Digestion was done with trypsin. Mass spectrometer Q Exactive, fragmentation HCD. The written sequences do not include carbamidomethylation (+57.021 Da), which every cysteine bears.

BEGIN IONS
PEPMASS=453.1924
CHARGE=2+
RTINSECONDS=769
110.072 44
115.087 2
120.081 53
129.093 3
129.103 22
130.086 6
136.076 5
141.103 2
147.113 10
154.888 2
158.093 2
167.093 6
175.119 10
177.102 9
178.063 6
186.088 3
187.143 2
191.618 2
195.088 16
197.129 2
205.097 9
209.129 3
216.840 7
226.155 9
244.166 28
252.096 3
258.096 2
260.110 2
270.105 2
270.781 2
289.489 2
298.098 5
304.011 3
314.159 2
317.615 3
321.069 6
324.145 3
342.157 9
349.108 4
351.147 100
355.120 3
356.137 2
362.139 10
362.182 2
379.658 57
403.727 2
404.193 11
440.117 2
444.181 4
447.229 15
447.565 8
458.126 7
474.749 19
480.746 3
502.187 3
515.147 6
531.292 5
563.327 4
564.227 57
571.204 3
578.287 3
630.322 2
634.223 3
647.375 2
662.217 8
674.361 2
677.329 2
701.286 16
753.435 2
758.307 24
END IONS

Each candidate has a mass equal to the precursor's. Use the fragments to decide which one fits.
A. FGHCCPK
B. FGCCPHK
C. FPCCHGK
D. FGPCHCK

FGHCCPK, choice A.

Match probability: 0.99
Peak identities:
mz,ion
147.11,y1
244.17,y2
404.19,y3
564.23,y4
701.29,y5
351.15,y5^2
758.31,y6
379.66,y6^2
205.10,b2
342.16,b3
502.19,b4
662.22,b5
129.10,y1-18
130.09,y1-17
226.16,y2-18
324.15,b3-18
177.10,a2
314.16,a3
634.22,a5
444.18,p-18^2
167.09,internal GH-28
195.09,internal GH
298.10,internal HC
321.07,internal CC
355.12,internal GHC
458.13,internal HCC
515.15,internal GHCC
110.07,imm. H
120.08,imm. F